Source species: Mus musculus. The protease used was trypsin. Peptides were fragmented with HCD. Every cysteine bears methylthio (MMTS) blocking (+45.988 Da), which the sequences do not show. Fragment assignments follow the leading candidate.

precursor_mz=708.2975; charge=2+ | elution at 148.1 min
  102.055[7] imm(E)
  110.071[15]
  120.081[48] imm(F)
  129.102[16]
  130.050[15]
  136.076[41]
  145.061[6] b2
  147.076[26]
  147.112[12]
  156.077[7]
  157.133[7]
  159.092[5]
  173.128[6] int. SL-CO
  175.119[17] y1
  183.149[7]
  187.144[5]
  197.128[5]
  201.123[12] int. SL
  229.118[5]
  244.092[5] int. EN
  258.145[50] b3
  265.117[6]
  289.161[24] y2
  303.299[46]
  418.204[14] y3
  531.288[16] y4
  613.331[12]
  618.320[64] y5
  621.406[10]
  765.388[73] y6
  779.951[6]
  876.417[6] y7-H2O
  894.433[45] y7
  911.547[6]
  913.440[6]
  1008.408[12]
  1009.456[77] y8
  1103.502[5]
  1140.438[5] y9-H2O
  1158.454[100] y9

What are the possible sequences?
SGLCDEFSLENR
P(correct): 0.99

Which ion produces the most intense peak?
The ion at m/z 1158.454 is y9, corresponding to the last 9 residues (CDEFSLENR), charge 1+.

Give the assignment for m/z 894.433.
m/z 894.433 is assigned as y7, that is, the last 7 residues (EFSLENR), charge 1+.

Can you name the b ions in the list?
b2 and b3.